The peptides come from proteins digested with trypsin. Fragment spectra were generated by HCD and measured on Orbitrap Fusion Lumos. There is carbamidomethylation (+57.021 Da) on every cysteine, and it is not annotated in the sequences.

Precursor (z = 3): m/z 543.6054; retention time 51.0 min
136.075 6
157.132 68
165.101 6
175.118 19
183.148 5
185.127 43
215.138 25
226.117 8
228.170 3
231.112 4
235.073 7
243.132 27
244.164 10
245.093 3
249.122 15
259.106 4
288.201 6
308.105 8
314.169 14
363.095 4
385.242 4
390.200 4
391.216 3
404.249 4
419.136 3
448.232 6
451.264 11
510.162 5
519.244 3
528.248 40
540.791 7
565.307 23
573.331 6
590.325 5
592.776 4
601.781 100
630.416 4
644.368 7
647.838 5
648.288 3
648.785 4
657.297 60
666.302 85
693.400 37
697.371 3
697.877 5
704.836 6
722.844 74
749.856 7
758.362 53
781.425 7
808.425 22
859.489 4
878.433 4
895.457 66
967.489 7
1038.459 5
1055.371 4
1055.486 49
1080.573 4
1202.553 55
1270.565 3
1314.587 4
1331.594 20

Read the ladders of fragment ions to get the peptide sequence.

Precursor m/z 543.6054 at 3+ works out to 1627.794 Da neutral mass.

y-ion ladder, read starting at the C-terminus, from H2O plus a proton (19.018):
y1 175.118: +156.100 = R
y2 288.201: +113.083 = L/I
y3 451.264: +163.063 = Y
y4 565.307: +114.043 = N
y5 693.400: +128.093 = K
y6 808.425: +115.025 = D
y7 895.457: +87.032 = S
y8 1055.486: +160.029 = C(+57.02)
y9 1202.553: +147.067 = F
y10 1331.594: +129.041 = E
The last y ion falls 297.21 short of MH+, which corresponds to a gap of unknown composition

Putting the steps together: [gap 297.21]EFCSDKNYLR. This is not a full sequence. L is written for L/I.

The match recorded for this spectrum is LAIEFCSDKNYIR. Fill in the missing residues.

- LAI: calculated 297.205, observed 297.21
Whole peptide: calculated 1627.803 Da, measured 1627.794.

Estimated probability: 99%
Identified fragments: immonium Y = 136.075; a2 = 157.132; y1 = 175.118; b2 = 185.127; IE-CO internal = 215.138; IE internal = 243.132; y2 = 288.201; FC internal = 308.105; AIE internal = 314.169; CSD internal = 363.095; IEF internal = 390.200; y7++ = 448.232; y3 = 451.264; FCSD internal = 510.162; y8-H2O++ = 519.244; y8++ = 528.248; y4 = 565.307; y9-H2O++ = 592.776; y9++ = 601.781; y10-H2O++ = 657.297; y10++ = 666.302; y5 = 693.400; y11++ = 722.844; y12++ = 758.362; y6 = 808.425; y7-NH3 = 878.433; y7 = 895.457; y8-NH3 = 1038.459; y8 = 1055.486; y9 = 1202.553; y10 = 1331.594